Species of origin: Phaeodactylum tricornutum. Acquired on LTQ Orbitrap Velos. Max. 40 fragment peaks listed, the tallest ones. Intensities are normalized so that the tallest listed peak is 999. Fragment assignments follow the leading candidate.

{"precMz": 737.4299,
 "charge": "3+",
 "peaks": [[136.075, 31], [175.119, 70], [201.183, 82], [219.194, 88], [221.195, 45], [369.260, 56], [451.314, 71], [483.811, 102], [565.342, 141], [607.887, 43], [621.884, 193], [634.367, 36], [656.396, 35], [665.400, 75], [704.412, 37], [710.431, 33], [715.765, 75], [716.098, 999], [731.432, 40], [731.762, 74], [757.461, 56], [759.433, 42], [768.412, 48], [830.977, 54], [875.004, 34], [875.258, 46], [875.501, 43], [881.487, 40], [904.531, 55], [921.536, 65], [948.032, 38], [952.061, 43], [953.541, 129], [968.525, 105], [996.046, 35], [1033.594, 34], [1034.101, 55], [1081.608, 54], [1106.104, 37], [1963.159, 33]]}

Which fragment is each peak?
{"y1+": 175.119, "y7+": 881.487, "y8+": 968.525, "y9+": 1081.608, "b1++": 369.260, "b4++": 483.811, "b5++": 565.342, "b6++": 621.884, "b7++": 665.400, "b9++": 757.461, "b10++": 830.977, "y6-CH4SO+": 704.412, "y8-CH4SO+": 904.531, "b7-H2O++": 656.396, "precursor-CH4SO+++": 716.098, "precursor-H2O+++": 731.432, "imm(Y)": 136.075, "precursor-H2O+++ isotope": 731.762}

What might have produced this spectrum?
(+304.21)-K(+304.21)GTAYISIAM(+15.99)YVIR [99%]

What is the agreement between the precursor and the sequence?
The error is -3.4 ppm, given a calculated m/z of 737.4324.

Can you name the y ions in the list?
y1, y7, y8 and y9.